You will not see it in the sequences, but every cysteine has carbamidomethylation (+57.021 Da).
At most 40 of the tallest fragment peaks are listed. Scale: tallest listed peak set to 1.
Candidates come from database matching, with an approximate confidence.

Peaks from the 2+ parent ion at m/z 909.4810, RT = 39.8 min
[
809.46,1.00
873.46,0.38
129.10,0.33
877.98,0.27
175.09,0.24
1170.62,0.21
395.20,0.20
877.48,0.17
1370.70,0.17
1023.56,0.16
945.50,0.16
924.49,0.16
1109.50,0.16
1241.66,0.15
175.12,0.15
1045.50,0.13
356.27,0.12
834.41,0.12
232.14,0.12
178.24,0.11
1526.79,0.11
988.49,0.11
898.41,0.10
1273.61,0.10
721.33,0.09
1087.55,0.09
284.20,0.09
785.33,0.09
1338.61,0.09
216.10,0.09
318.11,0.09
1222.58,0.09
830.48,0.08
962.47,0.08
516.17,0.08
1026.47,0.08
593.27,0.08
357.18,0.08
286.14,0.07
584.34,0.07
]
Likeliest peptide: KVGVEAFVDPAGNVIM[Oxidation]R - low, 45%; or KVGVEAFVDPAGNIVM[Oxidation]R - low, 45%
Observed mass: 1816.947 Da
Fragment annotation, assuming the first: y(1) +R at 175.12 | y(8) at 873.46 | y(9) +D at 988.49 | y(10) +V at 1087.55 | b(6) at 584.34 | b(8) +FV at 830.48 | b(9) +D at 945.50 | b(12) +PAG at 1170.62 | y(8)-CH4SO at 809.46 | y(9)-CH4SO at 924.49 | y(10)-CH4SO at 1023.56 | y(12)-CH4SO at 1241.66 | y(13)-CH4SO at 1370.70 | y(15)-CH4SO at 1526.79 | prec-CH4SO(2+) at 877.48 | prec-CH4SO(2+)+i at 877.98

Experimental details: The sample originates from Prevotella intermedia ATCC 25611 = DSM 20706. Experimental condition: strain: ATCC 25611; medium: brain-heart infusion and tryptic soy broth with hemin, vitamin K and cysteine; time: 24 h growth. The digesting enzyme was trypsin. Spectra from Orbitrap Fusion Lumos.